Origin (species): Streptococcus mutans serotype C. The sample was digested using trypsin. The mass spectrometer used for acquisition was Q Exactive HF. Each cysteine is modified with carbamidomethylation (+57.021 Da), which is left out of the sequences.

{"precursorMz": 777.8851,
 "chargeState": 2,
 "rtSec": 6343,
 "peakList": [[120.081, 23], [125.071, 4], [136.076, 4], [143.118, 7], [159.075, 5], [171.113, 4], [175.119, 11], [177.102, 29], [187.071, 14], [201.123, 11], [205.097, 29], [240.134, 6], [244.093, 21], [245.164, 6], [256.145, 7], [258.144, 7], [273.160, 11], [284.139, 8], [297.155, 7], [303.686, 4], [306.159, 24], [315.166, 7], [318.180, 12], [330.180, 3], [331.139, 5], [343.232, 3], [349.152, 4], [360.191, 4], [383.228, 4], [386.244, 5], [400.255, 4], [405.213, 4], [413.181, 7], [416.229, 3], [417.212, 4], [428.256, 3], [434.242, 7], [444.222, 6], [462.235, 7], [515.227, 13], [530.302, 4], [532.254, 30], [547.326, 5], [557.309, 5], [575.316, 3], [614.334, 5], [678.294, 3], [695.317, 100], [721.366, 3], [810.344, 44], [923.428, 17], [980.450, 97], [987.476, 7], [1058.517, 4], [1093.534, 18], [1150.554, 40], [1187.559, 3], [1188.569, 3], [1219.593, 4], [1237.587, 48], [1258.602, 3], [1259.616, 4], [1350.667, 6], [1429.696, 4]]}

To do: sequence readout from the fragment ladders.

Precursor m/z 777.8851 at 2+ works out to 1553.756 Da neutral mass.

y fragments, read from the C-terminus, starting with one water and one proton (19.018):
y1 175.119: +156.101 = R
y2 306.159: +131.040 = M
y4 532.254: +226.095 = a gap consistent with E + P
y5 695.317: +163.063 = Y
y6 810.344: +115.027 = D
y7 923.428: +113.084 = L/I
y8 980.450: +57.022 = G
y9 1093.534: +113.084 = L/I
y10 1150.554: +57.020 = G
y11 1237.587: +87.033 = S
y12 1350.667: +113.080 = L/I
MH+ minus the last y ion: 204.10 = a gap consistent with F + G

Stepping through the b ions from the N-terminus, beginning from a proton (1.007):
b2 205.097: +204.090 = a gap consistent with F + G
b3 318.180: +113.083 = L/I
b4 405.213: +87.033 = S
b5 462.235: +57.022 = G
b6 575.316: +113.081 = L/I

These singly charged ions give only part of the sequence: <gap 204.090>LSGLGLDY<gap 226.095>MR. L is written for L/I.

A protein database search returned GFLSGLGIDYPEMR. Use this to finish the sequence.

204.090 Da is GF, whose residues add up to 204.090.
226.095 Da is PE, whose residues add up to 226.095.
The peptide's calculated mass is 1553.755 Da.

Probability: 99%
Ions assigned:
175.119: y1
306.159: y2
532.254: y4
695.317: y5
810.344: y6
923.428: y7
980.450: y8
1093.534: y9
1150.554: y10
1237.587: y11
1350.667: y12
205.097: b2
318.180: b3
405.213: b4
462.235: b5
575.316: b6
515.227: y4-NH3
678.294: y5-NH3
444.222: b5-H2O
557.309: b6-H2O
614.334: b7-H2O
177.102: a2
434.242: a5
547.326: a6
143.118: internal GL-CO
171.113: internal GL
201.123: internal LS
240.134: internal LSG-H2O
258.144: internal LSG
315.166: internal SGLG
120.081: F immonium
136.076: Y immonium